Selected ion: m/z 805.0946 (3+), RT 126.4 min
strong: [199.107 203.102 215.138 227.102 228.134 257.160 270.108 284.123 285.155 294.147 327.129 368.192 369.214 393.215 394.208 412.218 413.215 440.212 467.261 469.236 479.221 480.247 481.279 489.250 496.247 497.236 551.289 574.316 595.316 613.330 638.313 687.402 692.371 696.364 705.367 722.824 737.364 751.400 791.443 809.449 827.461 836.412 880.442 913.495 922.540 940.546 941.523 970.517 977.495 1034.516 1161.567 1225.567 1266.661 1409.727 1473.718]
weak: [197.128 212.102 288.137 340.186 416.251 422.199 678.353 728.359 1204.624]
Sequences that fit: {"AGGVQTVTLIPGDGIGPEISASVM[Oxidation]K": "99%"}
Mods: oxidation on M24
Error: +2.0 ppm
Matched intensity: 79%
Cleavages seen: 16 of 24
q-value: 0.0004
Cleavage: one end was not made by the enzyme
Ions assigned:
294.147,y2
393.215,y3
480.247,y4
551.289,y5
638.313,y6
751.400,y7
880.442,y8
977.495,y9
489.250,y9(2+)
1034.516,y10
1204.624,y12
1473.718,y15
737.364,y15(2+)
285.155,b4
413.215,b5
613.330,b7
827.461,b9
940.546,b10
1266.661,b14
416.251,y4-CH4SO
574.316,y6-CH4SO
687.402,y7-CH4SO
913.495,y9-CH4SO
970.517,y10-CH4SO
1409.727,y15-CH4SO
705.367,y15-CH4SO(2+)
728.359,y15-H2O(2+)
496.247,b6-H2O
497.236,b6-NH3
595.316,b7-H2O
696.364,b8-H2O
809.449,b9-H2O
922.540,b10-H2O
257.160,a4
197.128,TL-H2O internal
199.107,PE-CO internal
215.138,TL internal
227.102,PE internal
228.134,VQ internal
270.108,PGD internal
284.123,GPE internal
327.129,PGDG internal
340.186,PEI internal
440.212,PGDGI internal

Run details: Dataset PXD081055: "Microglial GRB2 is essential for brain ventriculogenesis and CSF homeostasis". The biological material was derived from Mus musculus. The study asks how loss of the adaptor protein GRB2 in microglia affects brain development and cerebrospinal fluid homeostasis. Whole brains from control (Grb2 fl/fl) mice and hydrocephalic mice with microglia-specific Grb2 deletion (Cx3cr1-Cre Grb2 fl/fl) were compared by label-free proteomics. Sample details: material: whole brain; genotype: microglia-specific Grb2 knockout (Cx3cr1-Cre Grb2 fl/fl); health: hydrocephalus. The protease used was trypsin. Spectra were acquired by HCD fragmentation; the instrument was Q Exactive Plus.